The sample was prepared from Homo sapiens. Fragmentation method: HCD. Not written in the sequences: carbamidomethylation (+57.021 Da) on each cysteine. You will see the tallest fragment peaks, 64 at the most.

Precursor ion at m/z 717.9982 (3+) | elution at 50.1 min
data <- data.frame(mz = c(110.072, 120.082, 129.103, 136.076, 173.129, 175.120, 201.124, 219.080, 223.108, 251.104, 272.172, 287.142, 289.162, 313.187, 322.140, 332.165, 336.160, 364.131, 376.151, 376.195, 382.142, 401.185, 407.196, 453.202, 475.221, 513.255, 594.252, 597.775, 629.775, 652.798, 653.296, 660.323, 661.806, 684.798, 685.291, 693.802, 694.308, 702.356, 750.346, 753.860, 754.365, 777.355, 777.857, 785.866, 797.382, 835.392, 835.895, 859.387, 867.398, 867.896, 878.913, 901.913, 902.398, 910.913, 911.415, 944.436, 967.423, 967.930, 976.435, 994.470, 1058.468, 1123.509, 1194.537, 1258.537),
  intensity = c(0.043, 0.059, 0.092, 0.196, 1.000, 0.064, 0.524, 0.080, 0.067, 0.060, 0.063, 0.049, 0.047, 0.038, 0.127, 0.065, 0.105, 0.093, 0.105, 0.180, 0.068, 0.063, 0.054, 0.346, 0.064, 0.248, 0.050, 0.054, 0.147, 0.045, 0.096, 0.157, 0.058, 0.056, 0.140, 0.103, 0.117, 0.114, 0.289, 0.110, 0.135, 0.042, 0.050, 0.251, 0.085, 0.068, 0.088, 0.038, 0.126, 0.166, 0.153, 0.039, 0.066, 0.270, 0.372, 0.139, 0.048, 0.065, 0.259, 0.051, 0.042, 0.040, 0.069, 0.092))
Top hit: SIMSYALQAEM[+15.9949]NHFHSNR
Probability correct: 99%
Next best: n/a
PTMs: oxidation on M11; Calculated mass: 2150.9626 Da; Precursor mass error: +4.7 ppm; Explained intensity: 86%; Bonds covered: 15 of 17; Protein match: Sorting nexin-9 (SNX9, Q9Y5X1); Protein positions: 542-559; Taxon: Homo sapiens; Order not fixed by the main ion series: S1-I2, M11-N12
Fragment assignments:
ion	m/z
imm. H	110.072
imm. F	120.082
imm. Y	136.076
a2	173.129
y1	175.120
b2	201.124
int(MS)	219.080
int(SY-CO)	223.108
int(SY)	251.104
y2	289.162
int(ALQ)	313.187
int(SYA)	322.140
b3	332.165
int(MSY-H2O)	364.131
y3	376.195
int(MSY)	382.142
b4-H2O	401.185
y4	513.255
y9++	594.252
y10-CH4SO++	597.775
y10++	629.775
b6	653.296
y5	660.323
y11-CH4SO++	661.806
y11-H2O++	684.798
y11-NH3++	685.291
y11++	693.802
y11++ isotope	694.308
y12++	750.346
y13-CH4SO++	753.860
y13-CH4SO++ isotope	754.365
y13-NH3++	777.355
y13-NH3++ isotope	777.857
y13++	785.866
y6	797.382
y14-CH4SO++	835.392
y14-CH4SO++ isotope	835.895
y14++	867.398
y14++ isotope	867.896
y15-CH4SO++	878.913
y15-H2O++	901.913
y15-NH3++	902.398
y15++	910.913
y15++ isotope	911.415
y16-CH4SO++	944.436
y16-H2O++	967.423
y16-H2O++ isotope	967.930
y16++	976.435
y8	1058.468
y9-CH4SO	1123.509
y10-CH4SO	1194.537
y10	1258.537